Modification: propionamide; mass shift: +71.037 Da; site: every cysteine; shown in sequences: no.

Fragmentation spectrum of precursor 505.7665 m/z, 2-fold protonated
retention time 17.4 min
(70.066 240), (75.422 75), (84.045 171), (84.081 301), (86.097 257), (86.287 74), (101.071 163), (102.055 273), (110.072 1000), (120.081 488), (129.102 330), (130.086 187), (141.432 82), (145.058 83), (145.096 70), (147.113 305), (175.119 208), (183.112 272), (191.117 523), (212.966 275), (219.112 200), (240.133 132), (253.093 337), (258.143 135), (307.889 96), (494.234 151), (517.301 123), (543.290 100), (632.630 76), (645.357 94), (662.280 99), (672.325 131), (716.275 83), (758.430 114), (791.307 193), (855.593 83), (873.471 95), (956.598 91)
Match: HDIQLQEK
Match confidence: very strong, 99%
PTMs: none; Monoisotopic mass: 1009.5193 Da; Share of listed intensity explained: 52%; Cleavages seen: 5 of 7; Organism: Bos taurus; Measured neutral mass: 1009.518 Da; Stretches of unproven order: L5-E7
Peak identities: 147.113 [y1], 517.301 [y4], 645.357 [y5], 758.430 [y6], 873.471 [y7], 253.093 [b2], 494.234 [b4], 129.102 [y1-H2O], 130.086 [y1-NH3], 258.143 [y2-H2O], 84.045 [E-H2O immonium], 84.081 [K-NH3 immonium], 86.097 [L/I immonium], 101.071 [Q immonium], 102.055 [E immonium], 110.072 [H immonium]

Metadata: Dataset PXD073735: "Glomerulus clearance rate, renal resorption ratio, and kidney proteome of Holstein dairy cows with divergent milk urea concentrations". Sample: Bos taurus. Kidney cortex and medulla powder was lysed, separated by SDS-PAGE, and each lane cut into 10 slices for in-gel trypsin digestion. Peptides were run on EASY-nLC 1200 C18 nanoLC with a Q Exactive HF Orbitrap; slice data merged per animal. The digest was prepared with trypsin. Spectra were acquired on Q Exactive HF.